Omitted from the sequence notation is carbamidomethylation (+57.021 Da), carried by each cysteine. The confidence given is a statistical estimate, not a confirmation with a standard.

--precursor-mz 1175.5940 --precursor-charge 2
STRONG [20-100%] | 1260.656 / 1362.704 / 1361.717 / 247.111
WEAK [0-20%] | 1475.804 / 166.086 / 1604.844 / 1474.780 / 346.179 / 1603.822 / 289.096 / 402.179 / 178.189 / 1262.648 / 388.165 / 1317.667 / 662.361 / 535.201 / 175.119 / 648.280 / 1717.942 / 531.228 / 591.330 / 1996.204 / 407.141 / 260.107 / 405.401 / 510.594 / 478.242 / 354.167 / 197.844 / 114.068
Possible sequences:
#1 VM[+15.9949]VCQLEITPATSLEALTMAR [secure]
Modified residues: oxidation on M2; Cleavages seen: 10 of 20; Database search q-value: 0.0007; Observed mass: 2349.173 Da; Order taken from the database: V1-M2, C4-L6, P10-E15, T18-A20
Explained peaks: 175.119 = y1 | 247.111 = b2 | 260.107 = int(VC) | 289.096 = int(CQ) | 346.179 = b3 | 388.165 = int(VCQ) | 402.179 = int(CQL) | 407.141 = int(M[+15.9949]VC) | 478.242 = y4 | 535.201 = int(M[+15.9949]VCQ) | 591.330 = y5 | 662.361 = y6 | 1260.656 = y12 | 1361.717 = y13 | 1474.780 = y14 | 1603.822 = y15

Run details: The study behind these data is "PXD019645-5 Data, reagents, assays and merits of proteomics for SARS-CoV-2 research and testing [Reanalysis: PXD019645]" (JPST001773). The proteins underwent trypsin digestion. The instrument was Orbitrap Fusion Lumos.